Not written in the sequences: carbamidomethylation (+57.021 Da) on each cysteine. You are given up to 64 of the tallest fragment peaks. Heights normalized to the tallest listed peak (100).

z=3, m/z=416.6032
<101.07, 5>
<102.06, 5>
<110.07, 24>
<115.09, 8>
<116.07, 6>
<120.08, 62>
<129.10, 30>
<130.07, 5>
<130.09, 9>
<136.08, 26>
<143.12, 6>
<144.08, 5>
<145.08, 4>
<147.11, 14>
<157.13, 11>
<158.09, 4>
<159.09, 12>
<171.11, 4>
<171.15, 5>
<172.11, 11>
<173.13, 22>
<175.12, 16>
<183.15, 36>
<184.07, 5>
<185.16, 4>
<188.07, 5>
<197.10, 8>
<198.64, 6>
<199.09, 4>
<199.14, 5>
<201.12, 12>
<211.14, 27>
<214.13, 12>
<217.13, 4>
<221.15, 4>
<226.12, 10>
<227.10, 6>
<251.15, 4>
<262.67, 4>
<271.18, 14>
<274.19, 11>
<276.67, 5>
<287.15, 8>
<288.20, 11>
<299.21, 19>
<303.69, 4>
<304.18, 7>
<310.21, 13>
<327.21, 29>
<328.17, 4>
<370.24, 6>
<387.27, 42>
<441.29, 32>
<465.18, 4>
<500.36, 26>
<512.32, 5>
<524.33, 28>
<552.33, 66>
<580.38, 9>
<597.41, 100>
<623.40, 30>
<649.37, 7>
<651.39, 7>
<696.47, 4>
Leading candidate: GRLPQVPIVVR[Methyl] [low]
Measured neutral mass: 1246.788 Da
What each peak is: 101.07 (Imm-Q); 172.11 (y1-NH3); 197.10 (b2-NH3); 214.13 (b2); 271.18 (y2-NH3); 276.67 (b5++); 288.20 (y2); 299.21 (y5++); 310.21 (internal VPI); 327.21 (b3); 370.24 (y3-NH3); 387.27 (y3); 500.36 (y4); 524.33 (a5); 552.33 (b5); 580.38 (y5-NH3); 597.41 (y5); 623.40 (a6); 651.39 (b6); 696.47 (y6)

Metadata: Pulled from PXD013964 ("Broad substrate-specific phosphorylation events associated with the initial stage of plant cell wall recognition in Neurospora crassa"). The sample comes from Neurospora crassa. Recorded for this sample: strain: FGSC 2489; genotype: wild type; medium: Vogel's salts, pre-grown on 2% sucrose; treatment: glucomannodextrins; dose: 2 mM; time: 2 minute. Digestion was done with trypsin. Note that the instrument was Q Exactive.